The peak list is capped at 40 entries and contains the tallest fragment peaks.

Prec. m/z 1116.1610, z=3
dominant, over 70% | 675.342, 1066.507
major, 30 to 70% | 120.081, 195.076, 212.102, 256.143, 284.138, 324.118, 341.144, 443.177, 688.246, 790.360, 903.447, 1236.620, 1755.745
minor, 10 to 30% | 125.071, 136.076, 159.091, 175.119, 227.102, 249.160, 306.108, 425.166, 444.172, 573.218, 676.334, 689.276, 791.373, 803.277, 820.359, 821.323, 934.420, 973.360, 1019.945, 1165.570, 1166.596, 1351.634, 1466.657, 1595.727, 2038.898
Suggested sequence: NPETDTYILFNPWC[Carbamidomethyl]EDDAVYLDNEKER (firm, 99%)
PTMs: carbamidomethylation on C14
Theoretical neutral mass: 3345.4772 Da
Precursor error: -4.8 ppm
Intensity explained: 82%
Protein: Coagulation factor XIII A chain (F13A1, P00488)
Position in protein: 176-202
Protein's organism: Homo sapiens
Observed mass: 3345.461 Da
Identified fragments: 1066.507 y8 | 675.342 y5 | 195.076 b2-NH3 | 1236.620 y10 | 903.447 y7 | 1755.745 y14 | 443.177 internal-PETD | 790.360 y6 | 120.081 immonium F | 256.143 internal-PW-CO | 324.118 b3-NH3 | 284.138 internal-PW | 212.102 b2 | 341.144 b3 | 159.091 immonium W | 175.119 y1 | 227.102 internal-PE | 2038.898 y16 | 1466.657 y12 | 676.334 y11²⁺ | 444.172 internal-PWC[Carbamidomethyl] | 136.076 immonium Y | 934.420 b8 | 1165.570 y9 | 1019.945 y16²⁺ | 425.166 b4-NH3 | 1595.727 y13 | 821.323 b7 | 1351.634 y11

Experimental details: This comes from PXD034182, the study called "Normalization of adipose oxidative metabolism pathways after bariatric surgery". The biological source of the sample is Homo sapiens. Conditions of this sample: material: subcutaneous abdominal adipose tissue; clinical group: morbid obesity; time: baseline (at surgery). Cleavage enzyme: trypsin. MS2 spectra: HCD, acquired on Q Exactive HF.